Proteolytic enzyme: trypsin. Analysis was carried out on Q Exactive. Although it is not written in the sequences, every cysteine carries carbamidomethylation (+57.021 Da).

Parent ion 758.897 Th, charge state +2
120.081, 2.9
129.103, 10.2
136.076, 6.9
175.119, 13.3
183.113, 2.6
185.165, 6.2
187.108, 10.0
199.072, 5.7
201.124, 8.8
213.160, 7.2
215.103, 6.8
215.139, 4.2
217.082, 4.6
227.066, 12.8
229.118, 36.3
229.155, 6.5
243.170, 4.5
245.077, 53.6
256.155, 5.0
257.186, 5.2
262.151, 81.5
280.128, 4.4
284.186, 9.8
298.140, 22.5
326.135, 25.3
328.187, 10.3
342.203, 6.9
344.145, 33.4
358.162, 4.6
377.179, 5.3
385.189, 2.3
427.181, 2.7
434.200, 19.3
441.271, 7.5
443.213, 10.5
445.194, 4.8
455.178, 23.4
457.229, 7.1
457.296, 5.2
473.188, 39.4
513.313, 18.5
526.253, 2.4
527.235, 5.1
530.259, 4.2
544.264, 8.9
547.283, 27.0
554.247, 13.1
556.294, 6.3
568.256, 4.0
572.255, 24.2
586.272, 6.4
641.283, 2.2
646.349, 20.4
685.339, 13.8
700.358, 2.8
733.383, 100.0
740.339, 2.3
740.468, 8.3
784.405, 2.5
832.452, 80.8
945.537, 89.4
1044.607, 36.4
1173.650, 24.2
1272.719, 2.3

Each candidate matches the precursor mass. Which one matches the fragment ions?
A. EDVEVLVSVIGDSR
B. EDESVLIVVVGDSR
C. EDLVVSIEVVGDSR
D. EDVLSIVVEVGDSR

EDVEVLVSVIGDSR (A). Matched b and y ions by option: 18 for A, 6 for B, 9 for C and 10 for D.

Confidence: confident, 99%
Peak assignments:
| m/z | ion |
|---|---|
| 175.119 | y(1) |
| 185.165 | int VL-CO |
| 187.108 | int VS |
| 201.124 | int VE-CO |
| 213.160 | int VL |
| 215.103 | int DV |
| 217.082 | a(2) |
| 227.066 | b(2)-H2O |
| 229.118 | int VE |
| 245.077 | b(2) |
| 262.151 | y(2) |
| 326.135 | b(3)-H2O |
| 328.187 | int VEV |
| 342.203 | int EVL |
| 344.145 | b(3) |
| 377.179 | y(3) |
| 434.200 | y(4) |
| 441.271 | int VEVL |
| 443.213 | int DVEV |
| 445.194 | a(4) |
| 455.178 | b(4)-H2O |
| 473.188 | b(4) |
| 530.259 | y(5)-NH3 |
| 544.264 | a(5) |
| 547.283 | y(5) |
| 554.247 | b(5)-H2O |
| 572.255 | b(5) |
| 646.349 | y(6) |
| 685.339 | b(6) |
| 733.383 | y(7) |
| 784.405 | b(7) |
| 832.452 | y(8) |
| 945.537 | y(9) |
| 1044.607 | y(10) |
| 1173.650 | y(11) |
| 1272.719 | y(12) |